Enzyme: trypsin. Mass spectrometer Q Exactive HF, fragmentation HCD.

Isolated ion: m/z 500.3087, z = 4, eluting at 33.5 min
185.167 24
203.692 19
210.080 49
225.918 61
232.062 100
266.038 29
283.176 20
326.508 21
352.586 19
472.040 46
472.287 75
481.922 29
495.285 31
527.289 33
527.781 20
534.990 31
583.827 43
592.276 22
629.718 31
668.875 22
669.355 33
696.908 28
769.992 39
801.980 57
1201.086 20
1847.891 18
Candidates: {"LPGKPLLLIHDRPM[Oxidation]ILR": "probable, 90%"}
Intensity explained: 26%
Backbone bonds with an ion: 4 of 16
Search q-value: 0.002
Precursor neutral mass: 1997.206 Da
Annotated peaks:
PGK internal	283.18
y8-CH4SO++	495.29
y8++	527.29
y13+++	534.99
y9++	583.83
y11++	696.91
y13++	801.98